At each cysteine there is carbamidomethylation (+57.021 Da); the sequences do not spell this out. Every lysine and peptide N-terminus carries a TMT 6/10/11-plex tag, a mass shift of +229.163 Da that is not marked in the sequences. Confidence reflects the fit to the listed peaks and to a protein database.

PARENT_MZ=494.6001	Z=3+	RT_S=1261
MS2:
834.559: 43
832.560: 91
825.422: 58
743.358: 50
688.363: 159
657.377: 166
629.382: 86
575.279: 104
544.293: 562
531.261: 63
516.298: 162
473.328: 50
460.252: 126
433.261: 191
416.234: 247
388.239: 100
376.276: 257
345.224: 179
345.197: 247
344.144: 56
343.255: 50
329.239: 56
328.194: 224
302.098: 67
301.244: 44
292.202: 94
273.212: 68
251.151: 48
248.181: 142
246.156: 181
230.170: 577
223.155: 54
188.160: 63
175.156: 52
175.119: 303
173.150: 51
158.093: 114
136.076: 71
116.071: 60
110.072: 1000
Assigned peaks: 110.07 Imm-H | 158.09 y1-NH3 | 175.12 y1 | 223.16 int LH-CO | 230.17 whole tag | 251.15 int LH | 302.10 int DDA | 328.19 y3-NH3 | 344.14 int LDD | 345.20 b1 | 345.22 y3 | 388.24 a2 | 416.23 b2 | 460.25 y4 | 516.30 a3 | 544.29 b3 | 575.28 y5 | 629.38 a4 | 657.38 b4 | 688.36 y6 | 825.42 y7
Putative IDs:
1. DAQLHLDDAVR (99%)
Mods: only the fixed ones
Theoretical neutral mass: 1480.7837 Da
Error: -3.5 ppm
Order not shown by the fragments: A9-V10

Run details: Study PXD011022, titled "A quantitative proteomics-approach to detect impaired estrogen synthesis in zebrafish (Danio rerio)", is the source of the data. organism=Danio rerio. Recorded for this sample: material: testis; time: 21 days exposure. The digesting enzyme was trypsin. Instrument for these spectra: Q Exactive.